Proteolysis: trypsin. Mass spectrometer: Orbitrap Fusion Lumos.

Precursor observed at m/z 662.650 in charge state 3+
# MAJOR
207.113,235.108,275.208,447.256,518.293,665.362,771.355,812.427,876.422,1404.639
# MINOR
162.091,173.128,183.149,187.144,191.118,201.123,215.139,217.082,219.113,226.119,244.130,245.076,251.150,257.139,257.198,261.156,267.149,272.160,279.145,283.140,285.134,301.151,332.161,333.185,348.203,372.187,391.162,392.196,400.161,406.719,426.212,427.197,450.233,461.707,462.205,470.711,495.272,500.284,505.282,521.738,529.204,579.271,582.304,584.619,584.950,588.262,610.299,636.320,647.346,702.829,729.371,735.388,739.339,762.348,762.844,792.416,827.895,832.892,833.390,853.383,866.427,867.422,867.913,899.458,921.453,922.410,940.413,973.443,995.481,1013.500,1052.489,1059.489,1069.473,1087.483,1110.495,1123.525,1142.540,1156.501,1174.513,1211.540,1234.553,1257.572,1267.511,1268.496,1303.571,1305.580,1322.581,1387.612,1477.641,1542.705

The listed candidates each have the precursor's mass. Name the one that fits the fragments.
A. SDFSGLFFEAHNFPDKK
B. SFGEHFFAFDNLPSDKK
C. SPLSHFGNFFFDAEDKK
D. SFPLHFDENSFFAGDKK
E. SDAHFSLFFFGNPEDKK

SFPLHFDENSFFAGDKK, labeled D. Count the b and y ions that match: 1 for A, 4 for B, 1 for C, 24 for D and 2 for E.

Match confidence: 0.99
Matched peaks:
mz,ion
275.208,y2+
447.256,y4+
518.293,y5+
665.362,y6+
333.185,y6++
812.427,y7+
406.719,y7++
899.458,y8+
450.233,y8++
1013.500,y9+
1142.540,y10+
1257.572,y11+
1404.639,y12+
702.829,y12++
771.355,y13++
827.895,y14++
876.422,y15++
584.619,y15+++
235.108,b2+
332.161,b3+
582.304,b5+
729.371,b6+
973.443,b8+
1087.483,b9+
1174.513,b10+
257.198,y2-H2O+
500.284,y5-H2O+
647.346,y6-H2O+
1387.612,y12-NH3+
762.348,y13-H2O++
762.844,y13-NH3++
867.422,y15-H2O++
867.913,y15-NH3++
1069.473,b9-H2O+
1156.501,b10-H2O+
1303.571,b11-H2O+
207.113,a2+
1059.489,a9+
191.118,int FA-CO
217.082,int DE-CO
219.113,int FA
244.130,int DK
245.076,int DE
251.150,int LH
257.139,int HF-CO
285.134,int HF
301.151,int GDK
348.203,int PLH
372.187,int AGDK
391.162,int FAGD
400.161,int HFD
495.272,int FPLH
529.204,int HFDE
610.299,int PLHFD
739.339,int PLHFDE
584.950,y15+++ iso1